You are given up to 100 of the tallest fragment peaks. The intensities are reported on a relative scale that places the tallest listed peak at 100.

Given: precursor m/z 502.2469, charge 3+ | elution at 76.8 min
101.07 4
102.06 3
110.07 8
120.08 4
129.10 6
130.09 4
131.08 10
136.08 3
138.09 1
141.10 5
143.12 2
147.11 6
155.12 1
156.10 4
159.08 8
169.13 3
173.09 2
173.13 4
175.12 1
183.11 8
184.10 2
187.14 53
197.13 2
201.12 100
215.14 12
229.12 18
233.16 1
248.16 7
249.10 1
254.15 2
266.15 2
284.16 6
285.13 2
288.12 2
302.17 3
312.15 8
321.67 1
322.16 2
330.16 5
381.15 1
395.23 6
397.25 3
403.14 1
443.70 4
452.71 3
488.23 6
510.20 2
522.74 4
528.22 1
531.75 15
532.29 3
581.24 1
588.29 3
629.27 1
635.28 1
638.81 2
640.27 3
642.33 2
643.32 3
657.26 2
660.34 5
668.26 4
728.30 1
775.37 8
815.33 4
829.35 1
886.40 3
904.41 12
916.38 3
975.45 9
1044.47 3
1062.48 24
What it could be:
1. DLTLSAEDQHFTK - 99%
PTMs: none
Calculated mass: 1503.7205 Da
Mass error: -1.1 ppm
Share of listed intensity explained: 84%
Protein match: Uncharacterized protein (110678777, A0A6I8U4P4)
Taxon: Aedes aegypti
Annotation: a2 = 201.12 | LT-CO internal = 187.14 | y9 = 1062.48 | b2 = 229.12 | y9²⁺ = 531.75 | LT internal = 215.14 | y7 = 904.41 | SA-CO internal = 131.08 | y8 = 975.45 | SA internal = 159.08 | y6 = 775.37 | immonium H = 110.07 | b3-H2O = 312.15 | y2 = 248.16 | y1-H2O = 129.10 | y1 = 147.11 | y3 = 395.23 | y8²⁺ = 488.23 | y5 = 660.34 | b3 = 330.16 | y7-H2O²⁺ = 443.70 | immonium F = 120.08 | y9-H2O²⁺ = 522.74 | y1-NH3 = 130.09 | immonium Q = 101.07 | y7²⁺ = 452.71 | y4 = 532.29 | y10²⁺ = 588.29 | y7-H2O = 886.40 | a3 = 302.17 | y9-H2O = 1044.47 | y5-NH3 = 643.32 | immonium E = 102.06 | LT-H2O internal = 197.13 | y5-NH3²⁺ = 322.16 | HF internal = 285.13 | EDQH internal = 510.20 | y11²⁺ = 638.81 | SAE internal = 288.12 | y5-H2O = 642.33 | DQH internal = 381.15 | SAED internal = 403.14 | DQHF internal = 528.22 | y5-H2O²⁺ = 321.67

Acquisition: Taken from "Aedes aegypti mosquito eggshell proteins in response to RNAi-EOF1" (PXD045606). Sample from Aedes aegypti aegypti. Eggshells enriched by Dounce homogenization and filtration, extracted in 6 M guanidine HCl, ethanol precipitated, run 1 cm into SDS-PAGE gel, in-gel trypsin/LysC digestion, Q Exactive Plus nanoESI LC-MS/MS. Digestion enzyme: trypsin. The mass spectrometer used for acquisition was Q Exactive Plus.